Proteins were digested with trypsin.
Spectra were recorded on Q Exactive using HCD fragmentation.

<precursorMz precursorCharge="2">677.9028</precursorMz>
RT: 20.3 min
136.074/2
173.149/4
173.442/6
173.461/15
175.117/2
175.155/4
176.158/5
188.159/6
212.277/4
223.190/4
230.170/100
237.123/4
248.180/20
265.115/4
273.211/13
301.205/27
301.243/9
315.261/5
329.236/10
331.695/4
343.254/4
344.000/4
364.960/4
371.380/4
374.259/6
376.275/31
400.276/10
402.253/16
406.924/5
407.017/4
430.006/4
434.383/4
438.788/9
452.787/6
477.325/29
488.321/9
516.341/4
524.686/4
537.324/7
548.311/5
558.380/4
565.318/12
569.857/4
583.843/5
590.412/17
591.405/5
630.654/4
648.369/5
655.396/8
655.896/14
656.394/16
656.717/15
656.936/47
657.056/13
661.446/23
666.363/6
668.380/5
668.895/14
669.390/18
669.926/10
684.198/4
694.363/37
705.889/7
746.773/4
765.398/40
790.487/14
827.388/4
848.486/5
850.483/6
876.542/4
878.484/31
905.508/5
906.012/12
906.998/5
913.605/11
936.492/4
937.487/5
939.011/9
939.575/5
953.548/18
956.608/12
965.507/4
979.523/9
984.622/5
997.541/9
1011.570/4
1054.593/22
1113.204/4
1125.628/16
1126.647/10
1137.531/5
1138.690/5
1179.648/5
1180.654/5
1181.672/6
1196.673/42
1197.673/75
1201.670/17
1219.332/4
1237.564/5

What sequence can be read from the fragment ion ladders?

The precursor is at m/z 677.9028, its charge is 2+, and its neutral mass is 1353.791 Da.

The y-ion series, read from the C-terminus, with a start of 19.018 (water plus a proton):
y1 376.275: +357.257 = K(+229.16)
y2 477.325: +101.050 = T
y3 590.412: +113.087 = L/I
y4 661.446: +71.034 = A
y5 790.487: +129.041 = E
y6 953.548: +163.061 = Y
y7 1054.593: +101.045 = T
Interval from the last y ion to the full peptide (MH+): 300.21 = A with the terminal +229.16

b ions: N-terminus first, starting mass one proton (1.007):
b1 301.205: +300.198 = A with the terminal +229.16
b2 402.253: +101.048 = T
b3 565.318: +163.065 = Y
b4 694.363: +129.045 = E
b5 765.398: +71.035 = A
b6 878.484: +113.086 = L/I
b7 979.523: +101.039 = T
From the last b ion up to MH+ less water: 357.26 = K(+229.16)

For the matched peptide, (tmt)-ATYEAITK(tmt), the calculated mass is 1353.791 Da. Caveat: nothing in these steps tells L from I.

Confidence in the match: very strong
Fragment matches: 136.074: Imm-Y | 230.170: cleaved tag | 273.211: a1 | 301.205: b1 | 374.259: a2 | 376.275: y1 | 402.253: b2 | 477.325: y2 | 537.324: a3 | 565.318: b3 | 590.412: y3 | 661.446: y4 | 666.363: a4 | 668.895: precursor-H2O²⁺ | 669.390: precursor-NH3²⁺ | 694.363: b4 | 765.398: b5 | 790.487: y5 | 850.483: a6 | 878.484: b6 | 953.548: y6 | 979.523: b7 | 1054.593: y7